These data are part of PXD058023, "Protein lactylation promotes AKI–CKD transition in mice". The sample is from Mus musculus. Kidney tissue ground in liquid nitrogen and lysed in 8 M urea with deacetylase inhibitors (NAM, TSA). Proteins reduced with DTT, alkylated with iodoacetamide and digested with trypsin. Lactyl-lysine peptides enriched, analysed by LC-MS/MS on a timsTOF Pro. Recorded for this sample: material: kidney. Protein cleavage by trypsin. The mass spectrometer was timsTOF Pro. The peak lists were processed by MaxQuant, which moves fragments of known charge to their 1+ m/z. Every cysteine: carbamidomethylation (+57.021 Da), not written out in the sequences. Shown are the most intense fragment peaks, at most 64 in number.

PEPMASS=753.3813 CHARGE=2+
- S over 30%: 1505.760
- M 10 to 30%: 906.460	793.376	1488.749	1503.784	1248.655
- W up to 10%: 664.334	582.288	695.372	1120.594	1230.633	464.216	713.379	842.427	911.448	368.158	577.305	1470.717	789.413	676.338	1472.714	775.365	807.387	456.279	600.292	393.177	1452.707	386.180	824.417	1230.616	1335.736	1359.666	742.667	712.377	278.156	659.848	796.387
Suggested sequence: EQQK(hib)LESIADMK, probability 0.90
PTMs: hydroxyisobutyrylation on K4
Molecular formula: C63H108N16O24S
Monoisotopic mass: 1504.7443 Da
Error: +2.5 ppm
Intensity explained: 83%
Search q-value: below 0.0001
From protein: Vacuolar protein sorting-associated protein 45 (Vps45, P97390)
Location: 301-312
Species: Mus musculus
Residues the ladder does not order: E1-Q2
Assignments: y2 (278.156); b3-H2O (368.158); y3 (393.177); internal QK(hib)L (456.279); y4 (464.216); y5 (577.305); b4-H2O (582.288); b4 (600.292); y6 (664.334); b5-H2O (695.372); b5 (713.379); y7-H2O (775.365); y7 (793.376); b6-H2O (824.417); b6 (842.427); y8 (906.460); b7-H2O (911.448); y9 (1120.594); y10-H2O (1230.633); y10 (1248.655); b11 (1359.666); prec (1505.760)